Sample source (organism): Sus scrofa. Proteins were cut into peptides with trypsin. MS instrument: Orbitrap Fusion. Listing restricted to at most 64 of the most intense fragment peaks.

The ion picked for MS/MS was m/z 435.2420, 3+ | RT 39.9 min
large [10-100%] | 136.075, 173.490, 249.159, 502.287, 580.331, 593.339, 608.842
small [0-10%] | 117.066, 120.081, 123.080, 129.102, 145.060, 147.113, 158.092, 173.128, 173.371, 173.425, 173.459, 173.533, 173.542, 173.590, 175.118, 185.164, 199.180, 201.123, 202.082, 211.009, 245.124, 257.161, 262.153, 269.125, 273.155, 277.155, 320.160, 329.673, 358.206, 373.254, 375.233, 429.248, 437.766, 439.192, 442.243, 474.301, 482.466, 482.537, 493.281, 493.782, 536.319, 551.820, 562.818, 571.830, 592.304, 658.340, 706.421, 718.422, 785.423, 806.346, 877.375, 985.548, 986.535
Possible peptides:
1. SGGVERPFVLSR - near certain
PTMs: none
Monoisotopic mass: 1302.7044 Da
Precursor mass error: -0.2 ppm
Backbone bonds with an ion: 10 of 11
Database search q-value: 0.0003
Measured neutral mass: 1302.704 Da
Peaks accounted for:
* 117.07 = a2
* 120.08 = imm(F)
* 145.06 = b2
* 158.09 = y1-NH3
* 175.12 = y1
* 202.08 = b3
* 245.12 = y2-NH3
* 262.15 = y2
* 358.21 = y3-NH3
* 375.23 = y3
* 429.25 = y7-NH3²⁺
* 437.77 = y7²⁺
* 442.24 = int. GVER
* 474.30 = y4
* 493.28 = y8-H2O²⁺
* 493.78 = y8-H2O²⁺+i
* 502.29 = y8²⁺
* 551.82 = y9²⁺
* 580.33 = y10²⁺
* 608.84 = y11²⁺
* 718.42 = y6
* 985.55 = y8-H2O
* 986.54 = y8-NH3